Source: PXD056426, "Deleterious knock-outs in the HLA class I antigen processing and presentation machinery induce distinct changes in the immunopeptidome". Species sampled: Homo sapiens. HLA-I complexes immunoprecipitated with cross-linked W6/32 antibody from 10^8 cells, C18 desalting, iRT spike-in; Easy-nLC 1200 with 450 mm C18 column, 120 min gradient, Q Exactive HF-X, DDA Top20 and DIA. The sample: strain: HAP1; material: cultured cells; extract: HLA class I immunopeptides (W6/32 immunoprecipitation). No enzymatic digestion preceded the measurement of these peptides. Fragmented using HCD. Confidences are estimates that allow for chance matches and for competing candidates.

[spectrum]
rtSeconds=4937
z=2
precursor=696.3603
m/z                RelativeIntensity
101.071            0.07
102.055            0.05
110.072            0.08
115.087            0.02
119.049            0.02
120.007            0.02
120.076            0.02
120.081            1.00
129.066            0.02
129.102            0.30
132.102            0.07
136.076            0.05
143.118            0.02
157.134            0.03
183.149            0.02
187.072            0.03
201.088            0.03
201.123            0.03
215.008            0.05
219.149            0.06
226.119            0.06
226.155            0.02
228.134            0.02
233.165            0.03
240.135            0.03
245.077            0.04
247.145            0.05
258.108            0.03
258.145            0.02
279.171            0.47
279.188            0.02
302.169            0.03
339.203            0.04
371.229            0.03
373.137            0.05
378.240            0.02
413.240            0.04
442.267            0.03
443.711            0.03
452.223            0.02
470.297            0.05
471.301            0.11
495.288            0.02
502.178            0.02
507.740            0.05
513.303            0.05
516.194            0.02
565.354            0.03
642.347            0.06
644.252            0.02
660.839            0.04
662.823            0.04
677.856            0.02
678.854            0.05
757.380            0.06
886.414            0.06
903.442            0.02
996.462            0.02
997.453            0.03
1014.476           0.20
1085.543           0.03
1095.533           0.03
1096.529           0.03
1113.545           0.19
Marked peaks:
| m/z | ion |
|---|---|
| 132.102 | y1 |
| 279.171 | y2 |
| 378.240 | y3 |
| 258.145 | b2 |
| 371.229 | b3 |
| 442.267 | b4 |
| 513.303 | b5 |
| 642.347 | b6 |
| 757.380 | b7 |
| 886.414 | b8 |
| 443.711 | b8²⁺ |
| 1014.476 | b9 |
| 507.740 | b9²⁺ |
| 1113.545 | b10 |
| 240.135 | b2-H2O |
| 495.288 | b5-H2O |
| 996.462 | b9-H2O |
| 997.453 | b9-NH3 |
| 1095.533 | b10-H2O |
| 1085.543 | a10 |
| 201.088 | int(AE) |
| 219.149 | int(VF-CO) |
| 228.134 | int(QV) |
| 245.077 | int(ED) |
| 247.145 | int(VF) |
| 258.108 | int(EQ) |
| 373.137 | int(DEQ) |
| 502.178 | int(EDEQ) |
| 101.071 | immonium Q |
| 102.055 | immonium E |
| 120.081 | immonium F |
| 1096.529 | b10-H2O+i |
Sequences that fit:
- KELAAEDEQVFL, near certain, 99%
Mods: none
Formula: C62H98N14O22
Calculated monoisotopic mass: 1390.6980 Da
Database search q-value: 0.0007
Source protein: Cytoplasmic dynein 1 light intermediate chain 2 (DYNC1LI2, O43237)
Species: Homo sapiens